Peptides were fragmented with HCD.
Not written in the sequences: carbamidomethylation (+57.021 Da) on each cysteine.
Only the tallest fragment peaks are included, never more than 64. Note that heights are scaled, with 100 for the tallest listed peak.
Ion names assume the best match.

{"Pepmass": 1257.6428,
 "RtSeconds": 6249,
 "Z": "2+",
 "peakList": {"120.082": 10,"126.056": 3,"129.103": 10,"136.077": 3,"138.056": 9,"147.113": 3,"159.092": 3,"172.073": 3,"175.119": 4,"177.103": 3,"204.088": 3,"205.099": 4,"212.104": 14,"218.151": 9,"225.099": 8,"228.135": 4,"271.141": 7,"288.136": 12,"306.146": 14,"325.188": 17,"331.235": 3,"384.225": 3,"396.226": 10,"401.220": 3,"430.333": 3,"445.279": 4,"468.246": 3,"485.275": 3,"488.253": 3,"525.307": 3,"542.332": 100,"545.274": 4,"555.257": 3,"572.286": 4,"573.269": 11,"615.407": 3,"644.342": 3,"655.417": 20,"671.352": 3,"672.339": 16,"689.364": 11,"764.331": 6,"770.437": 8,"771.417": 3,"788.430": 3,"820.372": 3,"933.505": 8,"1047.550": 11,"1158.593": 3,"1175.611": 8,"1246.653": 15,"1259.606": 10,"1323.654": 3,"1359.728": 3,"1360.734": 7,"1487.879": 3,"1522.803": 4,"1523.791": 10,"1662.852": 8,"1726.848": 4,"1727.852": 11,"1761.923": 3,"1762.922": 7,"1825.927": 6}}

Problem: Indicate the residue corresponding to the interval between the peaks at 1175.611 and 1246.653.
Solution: Observed 71.042, residue mass 71.037, matched to alanine (A).

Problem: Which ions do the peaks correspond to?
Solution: 120.08 imm(F) | 129.10 y1-H2O | 136.08 imm(Y) | 147.11 y1 | 172.07 int(GN) | 177.10 a2 | 205.10 b2 | 212.10 int(PN) | 218.15 y2 | 228.14 int(NL) | 271.14 int(GNV) | 288.14 b3-H2O | 306.15 b3 | 325.19 int(IPN) | 331.24 y3 | 384.23 int(LGNV) | 396.23 int(PNLA) | 401.22 b4-H2O | 445.28 y4 | 525.31 y5-NH3 | 542.33 y5 | 572.29 b6-H2O | 573.27 b6-NH3 | 655.42 y6 | 671.35 b7-H2O | 672.34 b7-NH3 | 689.36 b7 | 770.44 y7 | 788.43 b8 | 933.51 y8 | 1047.55 y9 | 1158.59 y10-NH3 | 1175.61 y10 | 1246.65 y11 | 1359.73 y12 | 1522.80 y13 | 1662.85 y15-CH4SO | 1726.85 y15 | 1761.92 y16-CH4SO | 1825.93 y16

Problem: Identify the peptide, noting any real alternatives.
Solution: GFTLGNVVGM[Oxidation]YLAQNYDIPNLAK
P(correct): 99%

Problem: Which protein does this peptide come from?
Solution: Short transmembrane mitochondrial protein 1 (STMP1, E0CX11), residues 7 to 29.